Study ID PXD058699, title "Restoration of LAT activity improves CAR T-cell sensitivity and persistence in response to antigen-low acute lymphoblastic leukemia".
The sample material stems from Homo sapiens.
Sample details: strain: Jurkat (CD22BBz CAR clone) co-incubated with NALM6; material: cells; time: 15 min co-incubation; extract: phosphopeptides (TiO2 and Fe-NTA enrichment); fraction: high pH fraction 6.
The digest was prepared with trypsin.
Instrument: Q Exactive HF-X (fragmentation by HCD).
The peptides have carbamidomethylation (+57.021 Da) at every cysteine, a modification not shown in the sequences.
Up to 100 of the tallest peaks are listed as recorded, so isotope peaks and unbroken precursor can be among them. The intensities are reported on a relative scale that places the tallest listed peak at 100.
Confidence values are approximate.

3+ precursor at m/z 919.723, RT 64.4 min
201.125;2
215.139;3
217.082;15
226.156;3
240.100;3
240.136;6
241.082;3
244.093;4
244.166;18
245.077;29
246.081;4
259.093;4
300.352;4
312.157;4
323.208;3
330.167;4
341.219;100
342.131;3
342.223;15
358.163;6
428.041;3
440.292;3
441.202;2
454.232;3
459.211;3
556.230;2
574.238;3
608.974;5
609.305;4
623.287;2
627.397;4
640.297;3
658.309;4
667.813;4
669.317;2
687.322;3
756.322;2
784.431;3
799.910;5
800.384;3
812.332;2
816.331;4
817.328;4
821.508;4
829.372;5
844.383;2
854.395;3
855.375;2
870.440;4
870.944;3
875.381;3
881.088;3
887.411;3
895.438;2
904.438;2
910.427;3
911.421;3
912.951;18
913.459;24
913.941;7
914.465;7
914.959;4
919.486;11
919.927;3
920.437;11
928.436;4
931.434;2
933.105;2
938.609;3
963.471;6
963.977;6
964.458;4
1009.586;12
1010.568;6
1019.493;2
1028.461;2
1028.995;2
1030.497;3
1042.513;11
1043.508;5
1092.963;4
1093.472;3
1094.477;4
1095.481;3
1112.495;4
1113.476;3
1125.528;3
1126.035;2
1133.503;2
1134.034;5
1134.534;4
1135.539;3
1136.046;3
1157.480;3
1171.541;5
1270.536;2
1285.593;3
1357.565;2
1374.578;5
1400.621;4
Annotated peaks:
244.166: y2 +PK
341.219: y3 +P
440.292: y4 +V
784.431: y7 +EQS
913.459: y8 +E
1042.513: y9 +E
1171.541: y10 +E
1285.593: y11 +N
1400.621: y12 +D
658.309: b6
358.163: b7++ +G
829.372: b8 +N
928.436: b9 +V
226.156: y2-H2O
323.208: y3-H2O
895.438: y8-H2O
1094.477: y20-H3PO4++
240.136: b2-H2O
454.232: b4-H2O
640.297: b6-H2O
812.332: b8-NH3
910.427: b9-H2O
911.421: b9-NH3
1112.495: b11-H3PO4
1374.578: b13-H3PO4
241.082: int EE-H2O
244.093: int NE
259.093: int EE
342.223: y3 13C
914.465: y8 13C
1043.508: y9 13C
Peptide matches:
1. EKDVADGNVS[+79.9663]DFDNEEEEQSVPPK, firm
Modified residues: phosphorylation on S10 | Formula: C111H170N29O51P | Matched intensity: 47% | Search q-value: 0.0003 | Protein: TELO2-interacting protein 1 homolog (TTI1, O43156) | Residues: 819-842 | Organism: Homo sapiens | Neutral mass: 2756.147 Da | Order taken from the database: E1-D6, S10-F12, E18-S20, P23-K24